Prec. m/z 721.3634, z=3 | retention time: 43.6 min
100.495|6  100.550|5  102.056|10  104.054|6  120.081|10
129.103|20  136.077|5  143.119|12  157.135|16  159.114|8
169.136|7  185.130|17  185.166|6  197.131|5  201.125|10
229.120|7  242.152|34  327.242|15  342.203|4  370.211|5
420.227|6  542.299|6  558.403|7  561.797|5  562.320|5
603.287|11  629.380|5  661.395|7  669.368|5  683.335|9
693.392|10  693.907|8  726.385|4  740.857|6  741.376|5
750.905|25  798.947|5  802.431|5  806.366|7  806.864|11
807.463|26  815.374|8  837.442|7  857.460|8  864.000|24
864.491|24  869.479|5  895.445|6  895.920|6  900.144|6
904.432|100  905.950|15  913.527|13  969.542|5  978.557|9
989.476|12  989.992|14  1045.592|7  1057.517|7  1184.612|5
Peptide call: ALGIPVMDEDEFSRWLAGR, 0.90
Elemental formula: C96H148N26O29S
Backbone bonds with an ion: 6 of 18
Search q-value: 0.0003
Source protein: DNA ligase (ligA, A0A8S0XZ62)
Protein positions: 680-698
Protein's organism: Acididesulfobacillus acetoxydans
Precursor neutral mass: 2161.068 Da
Explained peaks: 904.432 [y(15) 2+], 242.152 [b(3)], 185.130 [b(2)], 157.135 [a(2)], 989.476 [y(17) 2+], 806.864 [y(13) 2+ isotope], 102.056 [immonium E], 120.081 [immonium F], 683.335 [y(11) 2+], 806.366 [y(13) 2+], 104.054 [immonium M], 895.920 [y(15)-NH3 2+], 740.857 [y(12) 2+]

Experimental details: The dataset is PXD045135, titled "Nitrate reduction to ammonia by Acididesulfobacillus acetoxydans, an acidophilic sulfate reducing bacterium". The sample is from Acididesulfobacillus acetoxydans. Sample conditions: strain: DSM 29876; material: cells; medium: anoxic basal medium with glycerol and yeast extract; time: mid-exponential phase; treatment: nitrate as electron acceptor (20 mM nitrate). The proteins were cleaved with trypsin. Mass spectrometer: Orbitrap Exploris 480. Fragmentation method: HCD.